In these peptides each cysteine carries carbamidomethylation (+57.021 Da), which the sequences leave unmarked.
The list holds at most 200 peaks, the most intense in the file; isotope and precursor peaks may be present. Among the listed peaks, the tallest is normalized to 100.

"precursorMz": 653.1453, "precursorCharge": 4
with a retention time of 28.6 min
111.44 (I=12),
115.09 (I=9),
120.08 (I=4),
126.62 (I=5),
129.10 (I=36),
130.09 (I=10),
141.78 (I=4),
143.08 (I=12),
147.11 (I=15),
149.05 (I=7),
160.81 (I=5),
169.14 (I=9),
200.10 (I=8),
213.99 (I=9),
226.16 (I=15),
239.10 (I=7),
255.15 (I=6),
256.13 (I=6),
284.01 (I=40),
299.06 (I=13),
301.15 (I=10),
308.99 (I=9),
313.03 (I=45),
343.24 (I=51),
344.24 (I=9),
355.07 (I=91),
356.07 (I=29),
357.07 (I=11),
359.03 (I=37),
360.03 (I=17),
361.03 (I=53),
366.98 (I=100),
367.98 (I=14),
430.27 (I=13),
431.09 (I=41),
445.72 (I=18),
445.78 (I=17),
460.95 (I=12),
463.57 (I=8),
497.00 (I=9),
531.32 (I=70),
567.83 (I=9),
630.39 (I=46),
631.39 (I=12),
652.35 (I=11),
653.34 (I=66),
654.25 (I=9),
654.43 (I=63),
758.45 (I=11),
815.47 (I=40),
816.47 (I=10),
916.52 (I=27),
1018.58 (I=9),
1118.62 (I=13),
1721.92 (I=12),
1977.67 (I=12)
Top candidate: AAGTPKKKAVVQAKLTTTGQVTSPVK
Chance of being right: 0.90
Chemical formula: C115H205N33O35
Calculated monoisotopic mass: 2608.5276 Da
Error: +9.4 ppm
Explained intensity: 33%
Backbone bonds with an ion: 12 of 25
Protein match: DNA ligase 3 (LIG3, P49916)
Precursor neutral mass: 2608.552 Da
Order not shown by the fragments: P5-L15, P24-V25
Annotation:
ion	m/z
y5	531.32
y3	343.24
y6	630.39
y8	815.47
y1-H2O	129.10
y9	916.52
y1	147.11
y11	1118.62
y4	430.27
y6 M+1	631.39
b2	143.08
y7	758.45
y8 M+1	816.47
y1-NH3	130.09
b4	301.15
a2	115.09
y3 M+1	344.24
b3	200.10
b6-NH3++	255.15
int(GTP)	256.13

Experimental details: Sample species: Homo sapiens. For digestion, trypsin was used. The technique used to fragment the peptides was HCD.